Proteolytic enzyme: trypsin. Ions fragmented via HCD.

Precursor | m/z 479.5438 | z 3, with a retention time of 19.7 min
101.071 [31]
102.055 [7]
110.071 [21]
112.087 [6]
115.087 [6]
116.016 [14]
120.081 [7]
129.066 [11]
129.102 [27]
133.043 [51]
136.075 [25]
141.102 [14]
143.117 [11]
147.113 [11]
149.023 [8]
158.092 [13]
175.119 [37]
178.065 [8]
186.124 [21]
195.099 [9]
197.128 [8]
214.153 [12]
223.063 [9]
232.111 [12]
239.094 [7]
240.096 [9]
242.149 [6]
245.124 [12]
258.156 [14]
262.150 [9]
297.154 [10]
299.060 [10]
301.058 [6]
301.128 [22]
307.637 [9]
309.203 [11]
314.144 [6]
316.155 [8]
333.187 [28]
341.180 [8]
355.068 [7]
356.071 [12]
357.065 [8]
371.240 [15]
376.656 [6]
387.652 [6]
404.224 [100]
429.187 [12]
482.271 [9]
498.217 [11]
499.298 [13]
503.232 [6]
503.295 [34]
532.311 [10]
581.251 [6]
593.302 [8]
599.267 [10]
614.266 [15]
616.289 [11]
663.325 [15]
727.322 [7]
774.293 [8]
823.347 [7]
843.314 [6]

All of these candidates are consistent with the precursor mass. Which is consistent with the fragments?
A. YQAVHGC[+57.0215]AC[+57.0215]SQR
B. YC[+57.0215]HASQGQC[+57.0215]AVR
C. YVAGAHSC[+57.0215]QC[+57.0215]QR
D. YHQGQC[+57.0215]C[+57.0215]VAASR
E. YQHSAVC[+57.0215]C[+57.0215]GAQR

YHQGQC[+57.0215]C[+57.0215]VAASR, listed as D.

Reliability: 99%
Labelled peaks:
y1	175.119
y2	262.150
y3	333.187
y4	404.224
y5	503.295
y6	663.325
y7	823.347
b2	301.128
b3	429.187
b5	614.266
b5^2	307.637
b6	774.293
b6^2	387.652
y1-NH3	158.092
y2-NH3	245.124
internal VAA	242.149
internal QGQ	314.144
Imm-Q	101.071
Imm-H	110.071
Imm-R-NH3	112.087
Imm-C(cam)	133.043
Imm-Y	136.075